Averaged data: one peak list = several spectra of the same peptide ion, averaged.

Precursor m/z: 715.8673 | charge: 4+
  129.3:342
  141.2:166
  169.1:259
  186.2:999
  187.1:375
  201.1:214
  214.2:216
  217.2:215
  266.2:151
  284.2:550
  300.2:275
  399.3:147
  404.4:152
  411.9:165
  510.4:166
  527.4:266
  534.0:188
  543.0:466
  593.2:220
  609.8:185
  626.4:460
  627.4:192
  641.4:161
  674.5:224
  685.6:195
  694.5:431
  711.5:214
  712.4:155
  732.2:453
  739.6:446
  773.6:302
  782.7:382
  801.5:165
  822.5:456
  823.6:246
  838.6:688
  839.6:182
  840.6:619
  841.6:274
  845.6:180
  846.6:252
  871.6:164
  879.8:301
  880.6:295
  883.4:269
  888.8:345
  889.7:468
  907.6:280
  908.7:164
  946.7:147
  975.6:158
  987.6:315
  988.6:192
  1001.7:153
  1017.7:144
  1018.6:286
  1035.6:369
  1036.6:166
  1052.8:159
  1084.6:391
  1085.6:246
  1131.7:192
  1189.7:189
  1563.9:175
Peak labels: 284.2 is y2+ | 399.3 is y3+ | 527.4 is y4+ | 626.4 is y5+ | 739.6 is y6+ | 840.6 is y7+ | 987.6 is y8+ | 1084.6 is y9+ | 543.0 is y9++ | 609.8 is y16+++ | 883.4 is y23+++ | 214.2 is b2+ | 711.5 is b6+ | 907.6 is b8+ | 1035.6 is b9+ | 838.6 is b15++ | 888.8 is b16++ | 674.5 is b18+++ | 129.3 is y1-H2O+ | 266.2 is y2-H2O+ | 510.4 is y4-NH3+ | 822.5 is y7-H2O+ | 1017.7 is b9-H2O+ | 1052.8 is b19-H2O++ | 186.2 is a2+ | 627.4 is y5+ M+1 | 841.6 is y7+ M+1 | 908.7 is b8+ M+1 | 988.6 is y8+ M+1 | 1036.6 is b9+ M+1 | 1085.6 is y9+ M+1
Best match: NVPDREPVKPADLEDTPFTLVQDHK
Conf.: confident
Could also be: none
Elemental formula: C126H198N34O42 | Theoretical neutral mass: 2859.4403 Da | Matched intensity: 56%

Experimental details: Sampled organism(s): Zea mays. The fragments were produced by HCD. Fragment masses are of low resolution, good to about 0.5 m/z.